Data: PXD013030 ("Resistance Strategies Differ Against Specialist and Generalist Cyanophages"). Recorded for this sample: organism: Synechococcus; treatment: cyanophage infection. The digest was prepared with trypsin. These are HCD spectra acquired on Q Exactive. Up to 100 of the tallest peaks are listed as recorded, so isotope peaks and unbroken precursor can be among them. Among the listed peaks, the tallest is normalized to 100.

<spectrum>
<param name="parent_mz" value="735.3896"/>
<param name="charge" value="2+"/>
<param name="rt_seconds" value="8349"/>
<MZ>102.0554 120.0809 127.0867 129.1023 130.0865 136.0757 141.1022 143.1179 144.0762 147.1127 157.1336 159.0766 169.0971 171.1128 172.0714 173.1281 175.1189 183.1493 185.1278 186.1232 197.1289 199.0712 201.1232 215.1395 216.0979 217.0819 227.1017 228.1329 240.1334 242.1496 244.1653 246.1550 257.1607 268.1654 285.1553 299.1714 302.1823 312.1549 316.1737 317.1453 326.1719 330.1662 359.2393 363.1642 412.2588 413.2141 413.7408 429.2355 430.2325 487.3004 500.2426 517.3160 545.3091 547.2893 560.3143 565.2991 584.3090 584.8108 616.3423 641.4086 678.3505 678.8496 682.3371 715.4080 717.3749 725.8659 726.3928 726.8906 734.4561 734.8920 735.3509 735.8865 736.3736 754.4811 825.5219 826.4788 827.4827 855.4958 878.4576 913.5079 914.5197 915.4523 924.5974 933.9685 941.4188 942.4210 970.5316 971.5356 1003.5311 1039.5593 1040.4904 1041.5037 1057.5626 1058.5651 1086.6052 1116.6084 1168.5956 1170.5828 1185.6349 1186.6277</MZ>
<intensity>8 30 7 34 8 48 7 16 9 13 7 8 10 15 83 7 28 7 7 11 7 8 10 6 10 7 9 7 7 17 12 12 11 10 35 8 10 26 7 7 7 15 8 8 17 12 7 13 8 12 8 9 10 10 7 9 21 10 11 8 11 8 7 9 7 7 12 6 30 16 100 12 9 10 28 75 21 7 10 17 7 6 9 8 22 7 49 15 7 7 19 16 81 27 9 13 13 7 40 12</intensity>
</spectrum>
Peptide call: [+57.0215]-GGLQSGSPLEQLAR 75%
Neutral mass: 1468.765 Da
Peak identities: 102.0554 imm. E, 143.1179 internal GL-CO, 144.0762 a2, 157.1336 internal LA-CO, 171.1128 internal GL, 172.0714 b2, 175.1189 y1, 185.1278 internal LA, 216.0979 internal QS, 242.1496 internal LQ, 246.1550 y2, 257.1607 a3, 285.1553 b3, 299.1714 internal GLQ, 359.2393 y3, 413.2141 b4, 413.7408 y7²⁺, 487.3004 y4, 500.2426 b5, 584.3090 y11-H2O²⁺, 584.8108 y11-H2O²⁺ M+1, 616.3423 y5, 826.4788 y7, 827.4827 y7 M+1, 913.5079 y8, 970.5316 y9, 971.5356 y9 M+1, 1039.5593 y10-H2O, 1057.5626 y10, 1058.5651 y10 M+1, 1168.5956 y11-NH3